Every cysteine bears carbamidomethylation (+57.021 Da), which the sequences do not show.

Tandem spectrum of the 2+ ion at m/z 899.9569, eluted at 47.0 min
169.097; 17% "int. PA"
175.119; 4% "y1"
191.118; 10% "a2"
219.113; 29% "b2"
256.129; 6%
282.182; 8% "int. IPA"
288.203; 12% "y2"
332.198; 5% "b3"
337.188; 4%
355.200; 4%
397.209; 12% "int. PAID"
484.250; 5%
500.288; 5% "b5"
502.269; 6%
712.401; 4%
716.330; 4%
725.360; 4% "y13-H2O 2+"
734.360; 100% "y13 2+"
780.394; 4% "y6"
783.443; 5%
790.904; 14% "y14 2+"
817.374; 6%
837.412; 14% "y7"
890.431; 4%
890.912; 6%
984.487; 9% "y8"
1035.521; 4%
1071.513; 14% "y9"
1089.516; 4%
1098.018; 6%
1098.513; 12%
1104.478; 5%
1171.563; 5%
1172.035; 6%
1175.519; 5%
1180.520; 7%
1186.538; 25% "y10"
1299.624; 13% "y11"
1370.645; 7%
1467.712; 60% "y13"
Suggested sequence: AFIPAIDSFGFETDLR (0.99)
Calculated mass: 1797.8938 Da
Precursor mass error: +3.1 ppm
Matched intensity: 76%
Bond coverage: 10 of 15
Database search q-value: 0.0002
From protein: 116 kDa U5 small nuclear ribonucleoprotein component (Eftud2, O08810)
Protein's organism: Mus musculus
Measured neutral mass: 1797.899 Da
Stretches of unproven order: A1-F2, P4-A5, F11-D14

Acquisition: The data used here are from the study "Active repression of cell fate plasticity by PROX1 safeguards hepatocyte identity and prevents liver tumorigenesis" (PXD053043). This sample is of Mus musculus origin. Recorded for this sample: strain: C57BL/6N; extract: nuclear lysate immunoprecipitation. Protein digestion was performed with trypsin. The measurements used Orbitrap Exploris 480 as the mass spectrometer and HCD for fragmentation.